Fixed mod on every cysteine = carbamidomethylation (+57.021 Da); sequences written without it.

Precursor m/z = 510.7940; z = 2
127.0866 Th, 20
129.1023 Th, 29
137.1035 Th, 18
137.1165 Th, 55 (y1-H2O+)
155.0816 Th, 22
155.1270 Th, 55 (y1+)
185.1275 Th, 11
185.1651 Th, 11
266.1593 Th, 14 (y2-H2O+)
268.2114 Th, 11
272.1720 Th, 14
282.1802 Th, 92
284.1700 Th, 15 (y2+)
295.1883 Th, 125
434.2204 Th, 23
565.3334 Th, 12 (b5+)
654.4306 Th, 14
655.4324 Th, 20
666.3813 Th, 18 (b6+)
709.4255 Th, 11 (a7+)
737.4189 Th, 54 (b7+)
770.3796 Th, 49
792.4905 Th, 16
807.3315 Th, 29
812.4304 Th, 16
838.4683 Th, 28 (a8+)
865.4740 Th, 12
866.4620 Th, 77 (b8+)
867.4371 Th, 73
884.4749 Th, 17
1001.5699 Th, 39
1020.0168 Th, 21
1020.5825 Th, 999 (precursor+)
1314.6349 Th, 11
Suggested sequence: VR(+10)DALTAEK(+8)
Posterior probability: 80%

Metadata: The analysed material came from Homo sapiens. Sample details: strain: Jurkat T cells with heavy-labelled Raji B cells; material: PD-1-OST affinity-purified complexes from cell lysate; extract: Strep-Tactin affinity purification. Digestion protease: trypsin. These spectra were measured on Orbitrap Fusion Lumos. These are deconvoluted peaks, so an ion of higher charge, the precursor included, can appear at its 1+ m/z.